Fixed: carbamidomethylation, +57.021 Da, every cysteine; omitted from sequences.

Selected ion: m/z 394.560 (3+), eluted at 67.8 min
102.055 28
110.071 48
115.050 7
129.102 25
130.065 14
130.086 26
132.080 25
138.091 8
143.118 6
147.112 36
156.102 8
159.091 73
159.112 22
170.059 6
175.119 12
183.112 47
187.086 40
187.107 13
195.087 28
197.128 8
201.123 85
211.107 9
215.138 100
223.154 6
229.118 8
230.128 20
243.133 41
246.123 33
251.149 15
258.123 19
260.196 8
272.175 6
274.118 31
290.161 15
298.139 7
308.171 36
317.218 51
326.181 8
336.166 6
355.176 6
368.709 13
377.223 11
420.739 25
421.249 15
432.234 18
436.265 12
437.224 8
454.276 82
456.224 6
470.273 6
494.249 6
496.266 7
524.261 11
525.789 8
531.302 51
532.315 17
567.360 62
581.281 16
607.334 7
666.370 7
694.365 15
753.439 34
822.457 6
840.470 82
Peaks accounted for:
mz,ion
147.112,y1 +K
260.196,y2 +L
317.218,y3 +G
159.112,y3^2
454.276,y4 +H
567.360,y5 +L
753.439,y6 +W
377.223,y6^2
840.470,y7 +S
420.739,y7^2
470.273,y8^2 +V
243.133,b2 +LE
129.102,y1-H2O
130.086,y1-NH3
436.265,y4-H2O
368.709,y6-NH3^2
822.457,y7-H2O
525.789,y9-H2O^2
215.138,a2
187.107,internal-VS
195.087,internal-HG
201.123,internal-EV-CO
211.107,internal-EV-H2O
223.154,internal-LH-CO
229.118,internal-EV
246.123,internal-SW-CO
251.149,internal-LH
274.118,internal-SW
308.171,internal-LHG
494.249,internal-WLHG
524.261,internal-SWLH
102.055,imm. E
110.071,imm. H
159.091,imm. W
Likeliest peptide: LEVSWLHGLK
Probability: 0.99
Mods: none
Chemical formula: C56H88N14O14
Share of listed intensity explained: 71%

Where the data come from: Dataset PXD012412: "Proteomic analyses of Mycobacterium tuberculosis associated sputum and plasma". Species in the dataset: Mycobacterium tuberculosis and Homo sapiens. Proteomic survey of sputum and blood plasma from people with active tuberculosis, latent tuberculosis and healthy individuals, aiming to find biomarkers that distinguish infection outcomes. Sample details: extract: FASP tryptic digest. Digestion: trypsin. Instrument used: Q Exactive. Fragmentation used: HCD.